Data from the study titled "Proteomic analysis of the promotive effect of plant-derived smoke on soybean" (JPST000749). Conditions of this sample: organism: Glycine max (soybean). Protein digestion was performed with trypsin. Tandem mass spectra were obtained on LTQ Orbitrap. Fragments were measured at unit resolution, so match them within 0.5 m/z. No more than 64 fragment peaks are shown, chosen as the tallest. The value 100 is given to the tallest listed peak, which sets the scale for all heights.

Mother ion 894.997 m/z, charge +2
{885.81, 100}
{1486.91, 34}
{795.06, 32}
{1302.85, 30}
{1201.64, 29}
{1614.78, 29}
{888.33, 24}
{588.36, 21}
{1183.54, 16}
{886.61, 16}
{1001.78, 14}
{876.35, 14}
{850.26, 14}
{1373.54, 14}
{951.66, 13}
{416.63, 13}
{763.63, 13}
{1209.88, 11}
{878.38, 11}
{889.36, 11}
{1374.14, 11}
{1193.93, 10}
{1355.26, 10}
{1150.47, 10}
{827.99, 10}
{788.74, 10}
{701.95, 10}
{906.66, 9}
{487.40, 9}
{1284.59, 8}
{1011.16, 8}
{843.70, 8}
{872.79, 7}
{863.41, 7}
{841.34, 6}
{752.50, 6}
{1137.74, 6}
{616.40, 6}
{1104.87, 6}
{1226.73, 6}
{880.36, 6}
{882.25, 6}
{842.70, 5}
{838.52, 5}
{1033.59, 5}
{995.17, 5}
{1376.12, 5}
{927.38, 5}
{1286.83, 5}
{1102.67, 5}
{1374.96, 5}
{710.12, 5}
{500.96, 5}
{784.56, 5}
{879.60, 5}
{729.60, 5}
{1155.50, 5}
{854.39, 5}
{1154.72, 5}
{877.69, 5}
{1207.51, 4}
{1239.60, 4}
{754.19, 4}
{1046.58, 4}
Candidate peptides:
1. VTPEVIAQYTVTALQR | almost certain
Formula: C80H133N21O25; Monoisotopic mass: 1787.9781 Da; Backbone bonds with an ion: 10 of 15; Order not fixed by the main ion series: V1-T2, P3-I6, A7-Q8
Labelled peaks:
{885.81, 100} (precursor-H2O++)
{1486.91, 34} (b14+)
{795.06, 32} (y14++)
{1302.85, 30} (b12+)
{1201.64, 29} (b11+)
{1614.78, 29} (b15+)
{888.33, 24} (unassigned)
{588.36, 21} (y5+)
{1183.54, 16} (b11-H2O+)
{886.61, 16} (unassigned)
{1001.78, 14} (b9+)
{876.35, 14} (unassigned)
{850.26, 14} (unassigned)
{1373.54, 14} (unassigned)
{951.66, 13} (y8+)
{416.63, 13} (y3+)
{763.63, 13} (unassigned)
{1209.88, 11} (unassigned)
{878.38, 11} (unassigned)
{889.36, 11} (unassigned)
{1374.14, 11} (unassigned)
{1193.93, 10} (unassigned)
{1355.26, 10} (unassigned)
{1150.47, 10} (y10+)
{827.99, 10} (unassigned)
{788.74, 10} (y7+)
{701.95, 10} (unassigned)
{906.66, 9} (unassigned)
{487.40, 9} (y4+)
{1284.59, 8} (b12-H2O+)
{1011.16, 8} (unassigned)
{843.70, 8} (unassigned)
{872.79, 7} (unassigned)
{863.41, 7} (unassigned)
{841.34, 6} (unassigned)
{752.50, 6} (unassigned)
{1137.74, 6} (unassigned)
{616.40, 6} (unassigned)
{1104.87, 6} (unassigned)
{1226.73, 6} (unassigned)
{880.36, 6} (unassigned)
{882.25, 6} (unassigned)
{842.70, 5} (unassigned)
{838.52, 5} (b8+)
{1033.59, 5} (unassigned)
{995.17, 5} (unassigned)
{1376.12, 5} (unassigned)
{927.38, 5} (unassigned)
{1286.83, 5} (unassigned)
{1102.67, 5} (b10+)
{1374.96, 5} (unassigned)
{710.12, 5} (unassigned)
{500.96, 5} (unassigned)
{784.56, 5} (unassigned)
{879.60, 5} (unassigned)
{729.60, 5} (unassigned)
{1155.50, 5} (unassigned)
{854.39, 5} (unassigned)
{1154.72, 5} (unassigned)
{877.69, 5} (unassigned)
{1207.51, 4} (unassigned)
{1239.60, 4} (unassigned)
{754.19, 4} (unassigned)
{1046.58, 4} (unassigned)